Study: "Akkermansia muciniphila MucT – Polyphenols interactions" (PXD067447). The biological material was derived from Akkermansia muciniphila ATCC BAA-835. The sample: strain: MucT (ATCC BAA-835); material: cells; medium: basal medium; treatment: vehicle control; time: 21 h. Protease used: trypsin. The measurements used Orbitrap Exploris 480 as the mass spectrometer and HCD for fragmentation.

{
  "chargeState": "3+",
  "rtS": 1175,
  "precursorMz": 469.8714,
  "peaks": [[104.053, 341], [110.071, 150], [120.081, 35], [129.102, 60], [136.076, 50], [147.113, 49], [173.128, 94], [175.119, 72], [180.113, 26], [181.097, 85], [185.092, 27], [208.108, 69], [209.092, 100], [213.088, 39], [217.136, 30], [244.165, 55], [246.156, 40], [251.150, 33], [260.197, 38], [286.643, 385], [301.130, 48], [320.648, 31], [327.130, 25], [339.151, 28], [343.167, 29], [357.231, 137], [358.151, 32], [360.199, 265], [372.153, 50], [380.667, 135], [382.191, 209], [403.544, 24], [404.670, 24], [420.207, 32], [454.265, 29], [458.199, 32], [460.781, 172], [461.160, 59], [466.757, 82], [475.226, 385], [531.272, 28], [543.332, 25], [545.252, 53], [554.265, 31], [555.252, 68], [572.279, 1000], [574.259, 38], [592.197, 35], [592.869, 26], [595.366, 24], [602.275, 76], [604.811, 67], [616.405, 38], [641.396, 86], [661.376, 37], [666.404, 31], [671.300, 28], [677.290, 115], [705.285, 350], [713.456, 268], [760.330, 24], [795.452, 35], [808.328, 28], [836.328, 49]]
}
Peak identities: 104.05: imm M | 110.07: imm H | 136.08: imm Y | 175.12: y1 | 185.09: internal PD-CO | 213.09: internal PD | 217.14: a2 | 246.16: y2 | 251.15: internal LH | 286.64: y5^2+ | 301.13: internal HY | 327.13: internal PDN | 358.15: internal HYG | 360.20: y3 | 382.19: b3 | 458.20: y4-NH3 | 461.16: internal HYGC | 475.23: y4 | 545.25: b4 | 554.27: y5-H2O | 555.25: y5-NH3 | 572.28: y5 | 602.28: b5 | 677.29: a6 | 705.29: b6 | 808.33: a7 | 836.33: b7
Putative IDs:
#1 MLHYGCMPDNAR (high)
Modified residues: none
Elemental formula: C58H90N18O17S3
Calculated mass: 1406.5893 Da
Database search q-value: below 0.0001
From protein: L-glutamate gamma-semialdehyde dehydrogenase (Amuc_2066, B2UPA5)
Residues: 348-359
Taxon: Akkermansia muciniphila
Neutral mass: 1406.592 Da
Order taken from the database: M1-H3